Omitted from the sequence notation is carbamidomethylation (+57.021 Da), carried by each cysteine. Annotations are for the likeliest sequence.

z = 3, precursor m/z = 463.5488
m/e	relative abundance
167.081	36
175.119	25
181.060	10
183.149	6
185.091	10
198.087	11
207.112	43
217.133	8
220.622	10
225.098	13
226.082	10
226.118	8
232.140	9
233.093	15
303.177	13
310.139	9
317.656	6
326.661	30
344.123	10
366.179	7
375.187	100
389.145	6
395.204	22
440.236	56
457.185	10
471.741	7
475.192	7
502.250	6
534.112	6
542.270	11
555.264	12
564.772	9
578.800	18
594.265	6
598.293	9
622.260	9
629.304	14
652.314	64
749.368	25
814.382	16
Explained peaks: 175.119 y1, 303.177 y3, 440.236 y4, 220.622 y4^2+, 555.264 y5, 652.314 y6, 326.661 y6^2+, 749.368 y7, 375.187 y7^2+, 317.656 y6-18^2+, 366.179 y7-18^2+, 225.098 b2-18, 226.082 b2-17, 389.145 b3-17, 475.192 b4-18, 622.260 b5-18, 310.139 int PPD
Peptide call: QNYSFPPDHGAR
Posterior probability: 0.99
Alternative assignments: -
Modifications: none
Elemental formula: C61H85N19O19
Calculated mass: 1387.6269 Da
Share of listed intensity explained: 57%
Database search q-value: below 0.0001
Taxon: Ruegeria pomeroyi
Precursor neutral mass: 1387.625 Da

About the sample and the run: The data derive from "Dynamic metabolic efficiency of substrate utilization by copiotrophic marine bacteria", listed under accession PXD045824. The study covers Alteromonas macleodii and Ruegeria pomeroyi DSS-3. Digest: trypsin. These spectra were measured on Orbitrap Fusion.